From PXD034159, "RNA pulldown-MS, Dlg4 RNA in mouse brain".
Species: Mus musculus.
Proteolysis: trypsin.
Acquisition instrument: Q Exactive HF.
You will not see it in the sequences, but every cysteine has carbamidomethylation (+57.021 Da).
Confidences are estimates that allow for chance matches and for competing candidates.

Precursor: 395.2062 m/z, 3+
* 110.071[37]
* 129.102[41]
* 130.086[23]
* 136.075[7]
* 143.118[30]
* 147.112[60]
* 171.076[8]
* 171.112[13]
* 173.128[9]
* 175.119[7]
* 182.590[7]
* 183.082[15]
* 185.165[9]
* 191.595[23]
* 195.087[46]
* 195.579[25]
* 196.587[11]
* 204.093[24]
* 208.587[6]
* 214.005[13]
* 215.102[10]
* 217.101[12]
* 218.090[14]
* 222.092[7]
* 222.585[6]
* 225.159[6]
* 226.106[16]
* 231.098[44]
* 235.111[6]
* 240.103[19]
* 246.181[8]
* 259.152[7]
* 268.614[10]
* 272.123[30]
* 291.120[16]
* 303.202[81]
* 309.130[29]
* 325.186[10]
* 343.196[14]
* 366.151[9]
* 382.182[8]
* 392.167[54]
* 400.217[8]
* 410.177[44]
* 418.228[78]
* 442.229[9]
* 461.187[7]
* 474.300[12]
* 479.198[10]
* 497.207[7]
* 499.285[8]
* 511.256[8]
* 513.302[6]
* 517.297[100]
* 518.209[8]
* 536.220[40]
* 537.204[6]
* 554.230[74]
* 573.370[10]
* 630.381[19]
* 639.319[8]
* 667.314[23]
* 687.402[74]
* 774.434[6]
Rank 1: HGNTSGLVDGVK [99%]
Formula: C49H82N16O18 | Theoretical neutral mass: 1182.5993 Da | Matched intensity: 74% | Bond coverage: 10 of 11 | From protein: DIS3-like exonuclease 2 (Dis3l2, Q8CI75) | Residues: 178-189 | Precursor neutral mass: 1182.597 Da
Peak assignments:
* 110.071[37] imm(H)
* 129.102[41] y1-H2O
* 130.086[23] y1-NH3
* 136.075[7] unassigned
* 143.118[30] internal-GL-CO
* 147.112[60] y1
* 171.076[8] unassigned
* 171.112[13] internal-GL
* 173.128[9] unassigned
* 175.119[7] unassigned
* 182.590[7] unassigned
* 183.082[15] unassigned
* 185.165[9] unassigned
* 191.595[23] unassigned
* 195.087[46] b2
* 195.579[25] unassigned
* 196.587[11] b4-H2O^2
* 204.093[24] unassigned
* 208.587[6] unassigned
* 214.005[13] unassigned
* 215.102[10] internal-VD
* 217.101[12] unassigned
* 218.090[14] unassigned
* 222.092[7] unassigned
* 222.585[6] unassigned
* 225.159[6] unassigned
* 226.106[16] unassigned
* 231.098[44] unassigned
* 235.111[6] unassigned
* 240.103[19] b5-H2O^2
* 246.181[8] y2
* 259.152[7] y5^2
* 268.614[10] b6-H2O^2
* 272.123[30] internal-VDG
* 291.120[16] b3-H2O
* 303.202[81] y3
* 309.130[29] b3
* 325.186[10] unassigned
* 343.196[14] unassigned
* 366.151[9] unassigned
* 382.182[8] a4
* 392.167[54] b4-H2O
* 400.217[8] y4-H2O
* 410.177[44] b4
* 418.228[78] y4
* 442.229[9] unassigned
* 461.187[7] unassigned
* 474.300[12] unassigned
* 479.198[10] b5-H2O
* 497.207[7] b5
* 499.285[8] y5-H2O
* 511.256[8] unassigned
* 513.302[6] unassigned
* 517.297[100] y5
* 518.209[8] unassigned
* 536.220[40] b6-H2O
* 537.204[6] b6-NH3
* 554.230[74] b6
* 573.370[10] unassigned
* 630.381[19] y6
* 639.319[8] a7
* 667.314[23] b7
* 687.402[74] y7
* 774.434[6] y8